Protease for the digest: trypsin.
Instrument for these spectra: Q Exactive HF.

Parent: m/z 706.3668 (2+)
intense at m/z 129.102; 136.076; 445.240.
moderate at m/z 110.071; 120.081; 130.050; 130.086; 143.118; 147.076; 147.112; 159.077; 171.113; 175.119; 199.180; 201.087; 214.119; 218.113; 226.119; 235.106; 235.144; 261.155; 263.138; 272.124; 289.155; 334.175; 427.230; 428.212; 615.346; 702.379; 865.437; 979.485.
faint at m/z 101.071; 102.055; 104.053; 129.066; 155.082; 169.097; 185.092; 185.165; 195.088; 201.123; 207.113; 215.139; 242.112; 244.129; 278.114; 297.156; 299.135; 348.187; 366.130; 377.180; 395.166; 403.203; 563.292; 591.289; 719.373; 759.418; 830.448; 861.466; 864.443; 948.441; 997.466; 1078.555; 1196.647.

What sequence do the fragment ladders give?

Precursor at m/z 706.3668 and 2+, hence neutral mass 1410.719 Da.

The y ladder begins at 19.018 (water plus a proton) and is read from the C-terminus:
y1 147.112: +128.094 = K
y2 261.155: +114.043 = N
y3 348.187: +87.032 = S
y4 445.240: +97.053 = P
y6 615.346: +170.106 = a gap that may be A + V, or G + L/I (this step gives no order)
y7 702.379: +87.033 = S
y8 865.437: +163.058 = Y
y9 979.485: +114.048 = N
y10 1078.555: +99.070 = V
Subtracting the last y ion from MH+: 333.17 = unidentified residues

b series | from N-terminus | start H+ (1.007):
b2 171.113: +170.106 = a gap that may be A + V, or G + L/I (this step gives no order)
b3 334.175: +163.062 = Y

That gives {170.106}YVNYS{170.106}PSNK; these steps do not settle the rest.

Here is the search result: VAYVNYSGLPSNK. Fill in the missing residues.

VA accounts for the 170.106 gap (calc. 170.106).
GL accounts for the 170.106 gap (calc. 170.106).
Its calculated mass is 1410.714 Da, and the precursor gives 1410.719.

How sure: high
Ions assigned:
  136.076 immonium Y
  445.240 y4
  129.102 y1-H2O
  235.144 internal-YV-CO
  171.113 b2
  334.175 b3
  147.112 y1
  143.118 a2
  979.485 y9
  702.379 y7
  261.155 y2
  214.119 internal-VN
  865.437 y8
  130.086 y1-NH3
  263.138 internal-YV
  428.212 y4-NH3
  427.230 y4-H2O
  235.106 internal-AY
  615.346 y6
  244.129 y2-NH3
  1078.555 y10
  207.113 internal-AY-CO
  278.114 internal-NY
  299.135 internal-PSN
  377.180 internal-YVN
  348.187 y3
  185.092 internal-PS